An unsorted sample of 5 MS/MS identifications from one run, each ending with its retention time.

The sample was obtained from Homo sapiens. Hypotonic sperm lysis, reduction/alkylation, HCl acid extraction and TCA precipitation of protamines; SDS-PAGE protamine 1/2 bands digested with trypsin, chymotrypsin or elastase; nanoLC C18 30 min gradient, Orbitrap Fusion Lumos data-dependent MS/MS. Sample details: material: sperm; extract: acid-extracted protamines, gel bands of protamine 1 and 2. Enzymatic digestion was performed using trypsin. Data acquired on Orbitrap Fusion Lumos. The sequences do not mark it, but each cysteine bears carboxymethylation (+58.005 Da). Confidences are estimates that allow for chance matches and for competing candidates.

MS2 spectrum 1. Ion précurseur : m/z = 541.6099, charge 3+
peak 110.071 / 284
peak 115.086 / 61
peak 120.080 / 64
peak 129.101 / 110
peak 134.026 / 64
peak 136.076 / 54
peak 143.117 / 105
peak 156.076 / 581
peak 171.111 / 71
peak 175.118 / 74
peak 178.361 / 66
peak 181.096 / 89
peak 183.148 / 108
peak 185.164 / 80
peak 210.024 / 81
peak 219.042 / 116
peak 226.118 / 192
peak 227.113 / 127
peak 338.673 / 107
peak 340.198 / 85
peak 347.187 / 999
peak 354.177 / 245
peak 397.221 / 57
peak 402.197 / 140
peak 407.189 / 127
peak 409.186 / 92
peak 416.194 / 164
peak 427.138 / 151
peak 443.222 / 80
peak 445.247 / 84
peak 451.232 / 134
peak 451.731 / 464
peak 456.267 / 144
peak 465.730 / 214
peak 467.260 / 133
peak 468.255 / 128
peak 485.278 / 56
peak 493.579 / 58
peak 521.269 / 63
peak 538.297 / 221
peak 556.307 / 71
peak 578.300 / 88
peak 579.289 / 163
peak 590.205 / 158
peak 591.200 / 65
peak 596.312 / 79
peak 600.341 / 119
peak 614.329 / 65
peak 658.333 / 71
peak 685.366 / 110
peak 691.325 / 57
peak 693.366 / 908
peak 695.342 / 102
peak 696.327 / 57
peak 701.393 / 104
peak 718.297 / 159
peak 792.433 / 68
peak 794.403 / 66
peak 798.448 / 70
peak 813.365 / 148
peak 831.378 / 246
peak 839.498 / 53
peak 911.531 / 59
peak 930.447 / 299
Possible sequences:
1. CGAHYKLVPQQLAH: 0.99
Assigned peaks: y1 at 156.076; y2 at 227.113; y3 at 340.198; y4 at 468.255; y5 at 596.312; y6 at 693.366; y6²⁺ at 347.187; y7 at 792.433; y11³⁺ at 445.247; b2 at 219.042; b4 at 427.138; b5 at 590.205; b6 at 718.297; b7 at 831.378; b7²⁺ at 416.194; b8 at 930.447; b8²⁺ at 465.730; y4-NH3 at 451.232; y4-NH3²⁺ at 226.118; y5-NH3 at 579.289; y6-NH3²⁺ at 338.673; b7-H2O at 813.365; b7-H2O²⁺ at 407.189; a1 at 134.026; int(PQQ) at 354.177; int(PQQL) at 467.260; int(PQQLA) at 538.297; imm(H) at 110.071; imm(Y) at 136.076
tR = 16.7 min

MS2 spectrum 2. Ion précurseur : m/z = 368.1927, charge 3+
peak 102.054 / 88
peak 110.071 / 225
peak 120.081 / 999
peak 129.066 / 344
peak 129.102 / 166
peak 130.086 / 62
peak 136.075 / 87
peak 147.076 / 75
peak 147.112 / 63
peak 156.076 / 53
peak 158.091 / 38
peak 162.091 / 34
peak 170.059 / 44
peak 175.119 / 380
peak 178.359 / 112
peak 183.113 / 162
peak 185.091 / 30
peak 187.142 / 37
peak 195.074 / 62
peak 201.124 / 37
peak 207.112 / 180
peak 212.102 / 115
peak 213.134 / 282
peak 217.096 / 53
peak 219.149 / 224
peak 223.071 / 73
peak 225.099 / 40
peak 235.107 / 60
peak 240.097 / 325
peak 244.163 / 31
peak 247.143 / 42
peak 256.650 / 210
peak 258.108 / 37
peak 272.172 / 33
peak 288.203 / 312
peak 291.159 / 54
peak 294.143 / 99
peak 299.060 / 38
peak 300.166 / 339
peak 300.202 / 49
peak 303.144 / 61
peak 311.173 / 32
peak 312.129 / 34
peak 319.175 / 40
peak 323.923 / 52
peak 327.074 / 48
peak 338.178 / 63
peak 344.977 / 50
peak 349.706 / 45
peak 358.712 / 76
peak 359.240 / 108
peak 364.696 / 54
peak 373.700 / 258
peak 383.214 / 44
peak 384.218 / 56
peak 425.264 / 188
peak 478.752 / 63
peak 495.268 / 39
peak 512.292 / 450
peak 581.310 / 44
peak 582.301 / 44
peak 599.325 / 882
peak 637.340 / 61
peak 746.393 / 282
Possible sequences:
1. EQVFSSHIR: 0.99
Assigned peaks: y1 at 175.119; y2 at 288.203; y3 at 425.264; y3²⁺ at 213.134; y4 at 512.292; y4²⁺ at 256.650; y5 at 599.325; y5²⁺ at 300.166; y6 at 746.393; y6²⁺ at 373.700; b2 at 258.108; y1-NH3 at 158.091; y4-NH3 at 495.268; y5-H2O at 581.310; y5-NH3 at 582.301; y5-H2O²⁺ at 291.159; y6-H2O²⁺ at 364.696; y8-NH3²⁺ at 478.752; b2-H2O at 240.097; a1 at 102.054; int(FS-CO) at 207.112; int(FS-H2O) at 217.096; int(VF-CO) at 219.149; int(SH) at 225.099; int(FS) at 235.107; int(VF) at 247.143; int(SSH) at 312.129; imm(H) at 110.071; imm(F) at 120.081
tR = 14.0 min

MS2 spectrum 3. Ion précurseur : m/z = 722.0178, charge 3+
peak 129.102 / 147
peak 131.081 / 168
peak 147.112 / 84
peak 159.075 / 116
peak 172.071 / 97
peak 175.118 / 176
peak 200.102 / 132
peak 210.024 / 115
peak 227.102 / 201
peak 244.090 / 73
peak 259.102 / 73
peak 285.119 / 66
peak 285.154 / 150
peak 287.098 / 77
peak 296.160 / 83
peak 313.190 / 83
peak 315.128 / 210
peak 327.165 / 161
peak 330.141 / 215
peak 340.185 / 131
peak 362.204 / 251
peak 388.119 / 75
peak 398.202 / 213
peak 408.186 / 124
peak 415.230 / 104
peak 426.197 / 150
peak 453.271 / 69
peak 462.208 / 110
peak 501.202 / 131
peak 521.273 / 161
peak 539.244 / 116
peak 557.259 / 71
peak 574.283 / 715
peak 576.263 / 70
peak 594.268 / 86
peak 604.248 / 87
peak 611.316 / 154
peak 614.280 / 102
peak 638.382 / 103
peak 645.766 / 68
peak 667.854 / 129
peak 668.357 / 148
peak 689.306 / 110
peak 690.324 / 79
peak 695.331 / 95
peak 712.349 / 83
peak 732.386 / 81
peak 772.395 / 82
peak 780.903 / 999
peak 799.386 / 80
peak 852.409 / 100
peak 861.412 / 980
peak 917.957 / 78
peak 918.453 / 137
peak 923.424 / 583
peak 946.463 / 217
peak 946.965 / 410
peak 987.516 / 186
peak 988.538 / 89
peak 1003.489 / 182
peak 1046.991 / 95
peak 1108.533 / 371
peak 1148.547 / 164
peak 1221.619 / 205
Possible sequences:
1. ASNGLCPEILGKPHDPDSQK: 0.99
Assigned peaks: y1 at 147.112; y3 at 362.204; y5 at 574.283; y6 at 689.306; y8 at 923.424; y8²⁺ at 462.208; y10 at 1108.533; y11 at 1221.619; y11²⁺ at 611.316; y12²⁺ at 667.854; y13²⁺ at 732.386; y14²⁺ at 780.903; y15²⁺ at 861.412; y16²⁺ at 917.957; y17²⁺ at 946.463; y18²⁺ at 1003.489; y19²⁺ at 1046.991; b2 at 159.075; b4 at 330.141; b6 at 604.248; y1-H2O at 129.102; y5-NH3 at 557.259; y14-NH3²⁺ at 772.395; y15-H2O²⁺ at 852.409; b5-NH3 at 426.197; a2 at 131.081; int(NG) at 172.071; int(PE) at 227.102; int(SNG) at 259.102; int(NGL) at 285.154; int(PEI) at 340.185; int(CPE) at 388.119; int(PEIL) at 453.271; int(LCPE) at 501.202; int(PEILGK) at 638.382; y12²⁺+i at 668.357; y16²⁺+i at 918.453; y17²⁺+i at 946.965
tR = 17.2 min

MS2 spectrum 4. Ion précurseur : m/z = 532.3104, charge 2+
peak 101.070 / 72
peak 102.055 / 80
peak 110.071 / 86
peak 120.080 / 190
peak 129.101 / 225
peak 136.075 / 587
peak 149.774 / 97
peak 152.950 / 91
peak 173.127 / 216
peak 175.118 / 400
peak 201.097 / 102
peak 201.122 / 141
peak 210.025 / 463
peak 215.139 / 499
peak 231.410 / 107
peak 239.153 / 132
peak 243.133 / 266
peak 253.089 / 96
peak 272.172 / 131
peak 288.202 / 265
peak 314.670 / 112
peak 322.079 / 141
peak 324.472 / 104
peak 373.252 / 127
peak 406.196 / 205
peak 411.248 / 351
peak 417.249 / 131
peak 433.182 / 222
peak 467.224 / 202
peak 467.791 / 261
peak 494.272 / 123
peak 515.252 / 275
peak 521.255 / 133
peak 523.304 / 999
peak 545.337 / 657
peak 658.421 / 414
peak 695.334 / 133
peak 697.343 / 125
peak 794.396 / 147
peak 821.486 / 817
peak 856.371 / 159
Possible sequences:
1. ELYLKELR: 0.99
Assigned peaks: y1 at 175.118; y2 at 288.202; y3 at 417.249; y4 at 545.337; y5 at 658.421; y6 at 821.486; y6²⁺ at 411.248; y7²⁺ at 467.791; b2 at 243.133; b3 at 406.196; a1 at 102.055; a2 at 215.139; parent-H2O²⁺ at 523.304; imm(Y) at 136.075
tR = 17.6 min

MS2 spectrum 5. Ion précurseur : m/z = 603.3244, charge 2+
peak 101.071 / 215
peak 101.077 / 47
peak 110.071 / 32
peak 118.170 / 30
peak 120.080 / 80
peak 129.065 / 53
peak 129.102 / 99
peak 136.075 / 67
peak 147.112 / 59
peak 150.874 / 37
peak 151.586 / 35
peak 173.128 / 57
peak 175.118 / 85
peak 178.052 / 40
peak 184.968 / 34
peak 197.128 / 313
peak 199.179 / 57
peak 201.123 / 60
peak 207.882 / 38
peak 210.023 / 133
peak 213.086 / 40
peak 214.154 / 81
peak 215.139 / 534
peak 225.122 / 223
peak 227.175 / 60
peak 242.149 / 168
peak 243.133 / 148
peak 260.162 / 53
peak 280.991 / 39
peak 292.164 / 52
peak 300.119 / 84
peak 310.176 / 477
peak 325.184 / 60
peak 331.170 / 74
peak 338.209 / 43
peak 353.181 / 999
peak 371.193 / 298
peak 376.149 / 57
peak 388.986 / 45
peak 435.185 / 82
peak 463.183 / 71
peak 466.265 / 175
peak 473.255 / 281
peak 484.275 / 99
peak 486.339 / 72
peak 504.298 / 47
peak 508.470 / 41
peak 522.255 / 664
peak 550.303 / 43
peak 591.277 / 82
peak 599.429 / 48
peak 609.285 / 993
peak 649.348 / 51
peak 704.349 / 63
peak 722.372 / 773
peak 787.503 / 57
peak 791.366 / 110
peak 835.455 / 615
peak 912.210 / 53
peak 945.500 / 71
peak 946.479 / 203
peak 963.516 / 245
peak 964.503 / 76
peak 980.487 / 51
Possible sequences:
1. ELQLLSPDYK: 0.99
Assigned peaks: y1 at 147.112; y2 at 310.176; y4 at 522.255; y5 at 609.285; y6 at 722.372; y7 at 835.455; y8 at 963.516; b2 at 243.133; b3 at 371.193; b4 at 484.275; y1-H2O at 129.102; y2-H2O at 292.164; y5-H2O at 591.277; y8-H2O at 945.500; y8-NH3 at 946.479; y8-H2O²⁺ at 473.255; b2-H2O at 225.122; b3-H2O at 353.181; b4-H2O at 466.265; a2 at 215.139; int(LS-CO) at 173.128; int(LL-CO) at 199.179; int(LS) at 201.123; int(PD) at 213.086; int(LQ-CO) at 214.154; int(LL) at 227.175; int(LQ) at 242.149; int(SPD) at 300.119; int(PDY) at 376.149; int(SPDY) at 463.183; imm(Q) at 101.071; imm(Y) at 136.075
tR = 20.9 min